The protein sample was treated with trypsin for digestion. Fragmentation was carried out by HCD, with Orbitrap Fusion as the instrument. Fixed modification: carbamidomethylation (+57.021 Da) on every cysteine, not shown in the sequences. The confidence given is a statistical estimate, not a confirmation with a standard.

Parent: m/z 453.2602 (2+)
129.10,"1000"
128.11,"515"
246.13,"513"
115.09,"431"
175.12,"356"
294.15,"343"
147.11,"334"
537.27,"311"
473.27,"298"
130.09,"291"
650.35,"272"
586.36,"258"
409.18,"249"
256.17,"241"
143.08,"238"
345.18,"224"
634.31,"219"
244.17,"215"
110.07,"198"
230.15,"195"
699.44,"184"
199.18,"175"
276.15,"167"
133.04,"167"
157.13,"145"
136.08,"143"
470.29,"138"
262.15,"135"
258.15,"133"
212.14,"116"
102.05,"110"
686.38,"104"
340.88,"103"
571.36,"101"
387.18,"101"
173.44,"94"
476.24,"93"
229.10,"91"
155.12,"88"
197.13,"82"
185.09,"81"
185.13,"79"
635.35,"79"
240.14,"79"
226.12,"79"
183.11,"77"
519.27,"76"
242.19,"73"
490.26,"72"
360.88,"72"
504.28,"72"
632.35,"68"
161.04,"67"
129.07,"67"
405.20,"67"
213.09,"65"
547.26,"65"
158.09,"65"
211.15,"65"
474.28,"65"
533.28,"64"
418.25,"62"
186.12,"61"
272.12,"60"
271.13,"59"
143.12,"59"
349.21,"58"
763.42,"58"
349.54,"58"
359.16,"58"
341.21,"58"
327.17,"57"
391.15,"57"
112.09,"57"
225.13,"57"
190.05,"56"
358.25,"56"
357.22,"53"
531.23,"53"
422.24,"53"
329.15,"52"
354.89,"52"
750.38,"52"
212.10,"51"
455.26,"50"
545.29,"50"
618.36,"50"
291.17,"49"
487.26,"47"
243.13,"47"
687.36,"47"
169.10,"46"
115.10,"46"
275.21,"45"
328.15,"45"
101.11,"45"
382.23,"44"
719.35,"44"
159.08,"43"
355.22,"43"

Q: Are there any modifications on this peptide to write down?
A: Yes, modified as follows: oxidation on M7.

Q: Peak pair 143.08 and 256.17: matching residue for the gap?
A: It works out to 113.09, which fits leucine or isoleucine (L/I) (residue mass 113.08).

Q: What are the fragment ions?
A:
- 101.11: immonium K
- 115.09: a2+
- 129.10: y1-H2O+
- 130.09: y1-NH3+
- 143.08: b2+
- 147.11: y1+
- 230.15: y2-CH4SO+
- 256.17: b3+
- 294.15: y2+
- 345.18: y3-CH4SO+
- 357.22: internal IKD
- 382.23: y6++
- 409.18: y3+
- 473.27: y4-CH4SO+
- 519.27: y4-H2O+
- 537.27: y4+
- 586.36: y5-CH4SO+
- 632.35: y5-H2O+
- 650.35: y5+
- 699.44: y6-CH4SO+

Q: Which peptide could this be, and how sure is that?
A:
#1 AALIKDM[+15.9949]K: 0.99